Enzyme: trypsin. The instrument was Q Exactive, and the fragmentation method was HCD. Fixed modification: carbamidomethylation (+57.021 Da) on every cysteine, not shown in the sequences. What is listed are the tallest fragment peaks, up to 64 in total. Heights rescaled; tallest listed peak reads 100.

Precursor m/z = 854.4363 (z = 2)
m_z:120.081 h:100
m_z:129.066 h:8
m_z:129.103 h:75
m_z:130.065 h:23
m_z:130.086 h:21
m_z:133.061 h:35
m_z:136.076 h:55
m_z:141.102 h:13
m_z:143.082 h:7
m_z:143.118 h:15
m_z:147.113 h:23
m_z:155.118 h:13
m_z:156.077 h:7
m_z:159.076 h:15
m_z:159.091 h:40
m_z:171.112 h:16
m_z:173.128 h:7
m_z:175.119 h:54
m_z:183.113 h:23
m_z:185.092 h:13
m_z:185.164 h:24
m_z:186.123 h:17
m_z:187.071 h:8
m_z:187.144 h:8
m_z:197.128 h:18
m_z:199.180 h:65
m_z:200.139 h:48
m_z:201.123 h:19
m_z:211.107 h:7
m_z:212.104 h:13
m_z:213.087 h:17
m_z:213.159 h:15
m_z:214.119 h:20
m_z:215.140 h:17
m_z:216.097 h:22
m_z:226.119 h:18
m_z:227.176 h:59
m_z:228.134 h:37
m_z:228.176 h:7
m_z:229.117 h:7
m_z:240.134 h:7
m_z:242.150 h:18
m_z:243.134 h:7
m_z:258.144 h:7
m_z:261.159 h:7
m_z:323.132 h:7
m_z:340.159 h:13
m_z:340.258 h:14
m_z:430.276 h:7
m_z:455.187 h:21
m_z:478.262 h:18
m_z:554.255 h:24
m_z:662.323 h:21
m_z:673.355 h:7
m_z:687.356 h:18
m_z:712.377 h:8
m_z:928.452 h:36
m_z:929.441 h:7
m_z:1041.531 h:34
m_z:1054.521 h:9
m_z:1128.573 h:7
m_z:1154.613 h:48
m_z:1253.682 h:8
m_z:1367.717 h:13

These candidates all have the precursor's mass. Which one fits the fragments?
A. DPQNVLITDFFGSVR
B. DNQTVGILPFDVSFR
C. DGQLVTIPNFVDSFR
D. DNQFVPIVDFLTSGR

Select A (DPQNVLITDFFGSVR). Matched b and y ions per candidate: 10 for A, 1 for B, 1 for C and 1 for D.

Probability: 99%
Fragment annotation:
  120.081 imm F
  175.119 y1
  185.092 a2
  213.087 b2
  323.132 b3-H2O
  340.159 int(PQN)
  455.187 b4
  554.255 b5
  712.377 y6
  928.452 y8
  1041.531 y9
  1154.613 y10
  1253.682 y11
  1367.717 y12